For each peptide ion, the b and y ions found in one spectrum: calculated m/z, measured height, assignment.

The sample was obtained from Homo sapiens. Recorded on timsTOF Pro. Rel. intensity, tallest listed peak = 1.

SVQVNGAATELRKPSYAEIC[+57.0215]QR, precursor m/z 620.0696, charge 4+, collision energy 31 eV
315.166 0.33 = b3
414.235 0.68 = b4
463.208 0.73 = y3
470.221 0.81 = y7 2+
562.264 0.69 = y9 2+
576.292 0.89 = y4
585.299 0.59 = b6
705.335 0.40 = y5
727.373 0.28 = b8
760.904 1.00 = y12 2+
776.372 0.74 = y6
825.425 0.38 = y13 2+
875.949 0.46 = y14 2+
911.467 0.71 = y15 2+
939.435 0.07 = y7
946.986 0.68 = y16 2+
975.497 0.81 = y17 2+
1032.518 0.60 = y18 2+
1123.520 0.42 = y9
1251.615 0.09 = y10

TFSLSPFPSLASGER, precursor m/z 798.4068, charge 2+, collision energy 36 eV
249.123 0.27 = b2
304.162 0.18 = y2
336.155 0.16 = b3
361.183 0.27 = y3
448.215 0.27 = y4
449.239 0.38 = b4
519.252 0.21 = y5
536.271 0.19 = b5
632.336 0.17 = y6
633.324 0.23 = b6
719.368 0.26 = y7
780.393 0.14 = b7
816.421 0.50 = y8
963.489 0.22 = y9
964.477 0.20 = b9
1060.542 1.00 = y10
1077.562 0.18 = b10
1147.574 0.20 = y11
1148.599 0.17 = b11
1260.658 0.27 = y12
1347.690 0.27 = y13

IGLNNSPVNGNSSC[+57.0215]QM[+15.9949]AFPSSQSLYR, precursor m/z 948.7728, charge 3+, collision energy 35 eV
398.240 0.88 = b4
469.241 1.00 = y8 2+
512.283 0.40 = b5
538.298 0.56 = y4
599.315 0.80 = b6
715.840 0.70 = y12 2+
753.389 0.92 = y6
795.436 0.61 = b8
909.479 0.41 = b9
937.474 0.68 = y8
966.500 0.45 = b10
1025.441 0.65 = y18 2+
1084.542 0.47 = y9
1123.502 0.77 = y20 2+
1155.579 0.23 = y10
1167.575 0.20 = b12

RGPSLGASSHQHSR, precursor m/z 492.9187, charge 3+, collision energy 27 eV
262.151 0.60 = y2
332.667 0.97 = y5 2+
399.210 0.47 = y3
475.744 0.88 = b10 2+
483.729 0.87 = y9 2+
527.268 0.53 = y4
539.773 0.60 = b11 2+
639.357 0.69 = b7
664.327 1.00 = y5
813.421 0.65 = b9
950.480 0.18 = b10

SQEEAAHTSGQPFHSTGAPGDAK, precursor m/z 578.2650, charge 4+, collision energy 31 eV
487.251 0.68 = y5
592.788 1.00 = y12 2+
612.268 0.43 = b12 2+
615.310 0.46 = y7
685.328 0.94 = y14 2+
716.357 0.52 = y8
803.389 0.61 = y9
912.401 0.25 = b18 2+

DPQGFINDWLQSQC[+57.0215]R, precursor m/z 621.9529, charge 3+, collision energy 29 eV
335.150 0.74 = y2
341.146 0.40 = b3
398.167 0.40 = b4
463.208 1.00 = y3
545.235 0.60 = b5
550.240 0.88 = y4
658.320 0.35 = b6
660.312 0.29 = y10 2+
678.299 0.82 = y5
772.362 0.28 = b7
791.383 0.49 = y6
887.389 0.58 = b8
1073.469 0.36 = b9

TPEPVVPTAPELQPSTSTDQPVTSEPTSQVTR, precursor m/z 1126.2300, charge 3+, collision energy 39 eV
375.235 0.39 = y3
503.294 0.32 = y4
524.271 0.64 = b5
590.326 0.20 = y5
623.340 0.99 = b6
651.338 0.93 = y12 2+
715.368 0.45 = y13 2+
720.393 0.60 = b7
788.426 1.00 = y7
821.440 0.18 = b8
823.405 0.49 = y15 2+
866.921 0.27 = y16 2+
892.477 0.51 = b9
917.445 0.87 = y17 2+
917.469 0.49 = y8
960.961 0.23 = y18 2+
1004.501 0.39 = y9
1009.487 0.81 = y19 2+
1073.517 0.58 = y20 2+
1105.548 0.28 = y10
1118.573 0.40 = b11
1204.617 0.05 = y11
1231.657 0.33 = b12
1243.106 0.51 = y23 2+
1301.670 0.66 = y12
1329.149 0.34 = y25 2+
1359.715 0.33 = b13
1377.675 0.69 = y26 2+
1429.728 0.38 = y13
1544.755 0.20 = y14

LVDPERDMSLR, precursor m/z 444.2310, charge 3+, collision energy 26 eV
213.160 0.08 = b2
288.203 0.06 = y2
375.235 0.14 = y3
389.205 0.12 = y6 2+
453.727 0.07 = y7 2+
502.253 1.00 = y8 2+
506.276 0.09 = y4
559.767 0.27 = y9 2+
609.301 0.20 = y10 2+
621.302 0.08 = y5
777.404 0.03 = y6

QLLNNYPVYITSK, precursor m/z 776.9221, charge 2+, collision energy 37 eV
242.150 0.68 = b2
335.193 0.66 = y3
355.234 1.00 = b3
448.277 0.77 = y4
469.277 0.23 = b4
583.320 0.48 = b5
611.340 0.90 = y5
710.408 0.88 = y6
746.383 0.59 = b6
807.461 0.92 = y7
970.524 0.55 = y8
1084.567 0.54 = y9
1198.610 0.29 = y10
1311.694 0.49 = y11

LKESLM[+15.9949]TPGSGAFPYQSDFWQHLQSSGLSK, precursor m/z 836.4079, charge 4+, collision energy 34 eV
234.145 0.09 = y2
359.694 0.25 = b6 2+
404.250 0.18 = y4
410.218 0.21 = b7 2+
458.261 0.20 = b4
478.762 0.33 = y9 2+
487.255 0.30 = b9 2+
559.282 0.37 = b11 2+
571.345 0.31 = b5
578.314 0.18 = y6
594.800 0.43 = b12 2+
635.831 0.26 = y11 2+
668.334 0.44 = b13 2+
706.373 0.14 = y7
716.861 0.26 = b14 2+
718.380 0.15 = b6
766.878 0.29 = y13 2+
798.392 0.37 = b15 2+
810.394 0.24 = y14 2+
819.428 0.10 = b7
819.457 0.04 = y8
862.422 0.23 = b16 2+
874.424 0.63 = y15 2+
916.481 0.19 = b8
955.955 0.31 = y16 2+
956.516 0.09 = y9
973.502 0.26 = b9
1004.482 1.00 = y17 2+
1060.534 0.18 = b10
1078.016 0.35 = y18 2+
1117.556 0.09 = b11
1188.593 0.04 = b12
1262.598 0.22 = y23 2+
1335.661 0.24 = b13

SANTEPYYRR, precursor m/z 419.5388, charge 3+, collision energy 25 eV
377.703 0.44 = y5 2+
442.225 0.32 = y6 2+
492.749 0.35 = y7 2+
494.283 0.17 = y3
541.749 0.48 = b9 2+
549.770 1.00 = y8 2+
585.289 0.30 = y9 2+
754.399 0.30 = y5

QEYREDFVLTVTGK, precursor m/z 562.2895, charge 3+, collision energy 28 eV
305.182 0.42 = y3
404.250 0.26 = y4
411.175 0.71 = b6 2+
421.172 0.57 = b3
484.709 0.89 = b7 2+
505.298 1.00 = y5
534.243 0.68 = b8 2+
577.273 0.43 = b4
618.382 0.64 = y6
706.315 0.39 = b5
714.380 0.32 = y12 2+
717.451 0.45 = y7
778.901 0.50 = y13 2+
821.342 0.45 = b6
968.411 0.35 = b7
979.546 0.11 = y9
1067.479 0.36 = b8